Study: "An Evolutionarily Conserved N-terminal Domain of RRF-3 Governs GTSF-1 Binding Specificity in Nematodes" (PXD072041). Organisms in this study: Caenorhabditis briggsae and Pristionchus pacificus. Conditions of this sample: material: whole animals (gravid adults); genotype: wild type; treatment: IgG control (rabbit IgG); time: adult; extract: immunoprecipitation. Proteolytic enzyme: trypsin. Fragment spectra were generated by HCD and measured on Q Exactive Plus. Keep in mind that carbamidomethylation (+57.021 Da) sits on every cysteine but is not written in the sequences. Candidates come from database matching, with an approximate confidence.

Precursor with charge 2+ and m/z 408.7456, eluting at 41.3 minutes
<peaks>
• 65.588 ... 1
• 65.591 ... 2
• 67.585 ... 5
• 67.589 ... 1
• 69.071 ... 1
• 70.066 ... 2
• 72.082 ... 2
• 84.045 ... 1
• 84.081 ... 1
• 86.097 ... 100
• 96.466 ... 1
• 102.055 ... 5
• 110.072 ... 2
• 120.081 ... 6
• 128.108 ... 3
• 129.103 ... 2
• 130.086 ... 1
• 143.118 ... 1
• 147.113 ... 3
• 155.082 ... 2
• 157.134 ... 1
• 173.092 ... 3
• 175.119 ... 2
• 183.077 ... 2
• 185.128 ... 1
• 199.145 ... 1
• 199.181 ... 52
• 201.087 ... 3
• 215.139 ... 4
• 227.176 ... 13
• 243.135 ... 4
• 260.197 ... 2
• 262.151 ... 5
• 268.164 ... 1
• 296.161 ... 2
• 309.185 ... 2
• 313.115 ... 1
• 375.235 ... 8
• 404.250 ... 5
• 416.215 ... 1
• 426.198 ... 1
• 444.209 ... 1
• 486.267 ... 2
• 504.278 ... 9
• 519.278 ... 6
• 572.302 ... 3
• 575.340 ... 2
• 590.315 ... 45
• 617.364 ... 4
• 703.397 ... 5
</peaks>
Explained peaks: 147.113 (y1 +K) | 260.197 (y2 +L) | 404.250 (y4 +GS) | 519.278 (y5 +N(deam)) | 590.315 (y6 +A) | 703.397 (y7 +I) | 227.176 (b2 +LI) | 129.103 (y1-H2O) | 130.086 (y1-NH3) | 572.302 (y6-H2O) | 199.181 (a2) | 157.134 (internal IA-CO) | 185.128 (internal IA) | 84.081 (imm K-NH3) | 86.097 (imm L/I)
Candidate: LIAN(deam)GSLK
Assignment confidence: firm, 98%
Alternative assignments: nothing close
Mods: deamidation on N4; Theoretical neutral mass: 815.4753 Da; Share of listed intensity explained: 71%; Bonds covered: 6 of 7; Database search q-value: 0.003; Species: Pristionchus pacificus; Residues whose order the peaks leave open: G5-S6